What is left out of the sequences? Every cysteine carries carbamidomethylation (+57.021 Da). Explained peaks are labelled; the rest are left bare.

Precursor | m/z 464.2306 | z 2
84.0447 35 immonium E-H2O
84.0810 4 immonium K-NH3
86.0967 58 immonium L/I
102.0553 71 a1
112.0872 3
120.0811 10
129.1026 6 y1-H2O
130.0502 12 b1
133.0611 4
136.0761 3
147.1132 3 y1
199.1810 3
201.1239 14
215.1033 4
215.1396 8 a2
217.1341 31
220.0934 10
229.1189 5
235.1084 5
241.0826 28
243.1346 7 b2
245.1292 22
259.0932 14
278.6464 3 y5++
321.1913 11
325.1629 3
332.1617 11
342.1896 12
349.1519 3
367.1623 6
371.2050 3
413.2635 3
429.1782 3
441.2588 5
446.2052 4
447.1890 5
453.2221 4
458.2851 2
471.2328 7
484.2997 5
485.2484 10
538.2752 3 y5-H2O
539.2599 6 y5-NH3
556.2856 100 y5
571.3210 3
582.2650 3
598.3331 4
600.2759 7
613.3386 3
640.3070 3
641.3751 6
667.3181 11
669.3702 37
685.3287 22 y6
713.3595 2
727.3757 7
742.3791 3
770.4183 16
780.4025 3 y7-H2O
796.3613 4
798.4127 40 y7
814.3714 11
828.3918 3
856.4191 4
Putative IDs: {"[+42.0106]-SIETHGNK": "98%"}
Molecular formula: C38H62N12O15 | Matched intensity: 50% | Bond coverage: 4 of 7 | Residues whose order the peaks leave open: T4-N7

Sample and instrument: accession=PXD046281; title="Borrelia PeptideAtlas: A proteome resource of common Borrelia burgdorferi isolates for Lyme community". Sample origin: Borreliella burgdorferi. Sample conditions: run type: fraction series; strain: B31-5A4; extract: total proteome, high pH reversed-phase fractionation; fraction: fraction 13.